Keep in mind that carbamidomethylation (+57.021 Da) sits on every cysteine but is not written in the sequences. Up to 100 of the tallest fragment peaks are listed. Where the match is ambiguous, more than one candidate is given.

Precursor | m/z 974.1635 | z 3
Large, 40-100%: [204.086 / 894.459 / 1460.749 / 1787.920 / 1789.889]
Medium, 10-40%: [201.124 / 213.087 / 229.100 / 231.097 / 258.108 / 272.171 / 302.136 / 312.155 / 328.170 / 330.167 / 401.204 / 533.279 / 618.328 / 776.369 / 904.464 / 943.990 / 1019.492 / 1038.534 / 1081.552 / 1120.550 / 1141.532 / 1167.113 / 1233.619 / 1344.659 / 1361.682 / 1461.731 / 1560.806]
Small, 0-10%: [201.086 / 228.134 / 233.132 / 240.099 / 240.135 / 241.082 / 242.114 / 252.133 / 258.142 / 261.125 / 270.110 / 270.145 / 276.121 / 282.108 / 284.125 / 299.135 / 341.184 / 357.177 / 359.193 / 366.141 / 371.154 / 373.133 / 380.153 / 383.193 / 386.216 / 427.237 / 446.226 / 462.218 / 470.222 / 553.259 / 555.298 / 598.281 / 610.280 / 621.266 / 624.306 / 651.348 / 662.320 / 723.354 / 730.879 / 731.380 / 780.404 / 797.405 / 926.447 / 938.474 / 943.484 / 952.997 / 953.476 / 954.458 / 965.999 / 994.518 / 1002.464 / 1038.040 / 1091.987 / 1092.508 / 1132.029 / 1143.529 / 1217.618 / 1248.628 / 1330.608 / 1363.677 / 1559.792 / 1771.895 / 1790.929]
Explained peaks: 201.086 is internal EA | 201.124 is b2+ | 213.087 is internal TE-H2O | 228.134 is internal VQ | 229.100 is internal PM | 231.097 is internal TE | 258.108 is internal SST-H2O | 272.171 is y2+ | 276.121 is internal SST | 284.125 is internal TEA-H2O | 302.136 is internal TEA | 312.155 is b3-H2O+ | 328.170 is internal VPM | 330.167 is b3+ | 359.193 is internal STGL | 383.193 is b4-H2O+ | 386.216 is y3+ | 401.204 is b4+ | 427.237 is internal VPMV | 470.222 is b5-H2O+ | 533.279 is y4+ | 555.298 is internal PMVVQ | 662.320 is y5+ | 730.879 is y12++ | 731.380 is y12++ isotope | 776.369 is y6+ | 780.404 is y13++ | 894.459 is y15++ | 904.464 is y7+ | 943.990 is y16++ | 994.518 is y17++ | 1002.464 is y8-NH3+ | 1019.492 is y8+ | 1038.040 is y18++ | 1081.552 is y19++ | 1120.550 is y9+ | 1233.619 is y10+ | 1344.659 is y11-NH3+ | 1361.682 is b14+ | 1460.749 is b15+ | 1559.792 is b16+ | 1787.920 is y15+
Top candidate: VTEASTGLSSTVPMVVQLTDKNEFNPR
Confidence: 99%
Modifications: none | Elemental formula: C125H206N34O44S | Monoisotopic mass: 2919.4648 Da | Explained intensity: 65% | Backbone bonds with an ion: 20 of 26 | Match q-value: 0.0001 | Measured neutral mass: 2919.469 Da | Residues whose order the peaks leave open: V1-T2, S5-L8, P13-M14, P26-R27

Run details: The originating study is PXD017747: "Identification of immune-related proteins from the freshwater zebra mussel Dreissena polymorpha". The sample analysed here came from Dreissena polymorpha. Digestion protease: trypsin. MS used: Q Exactive HF.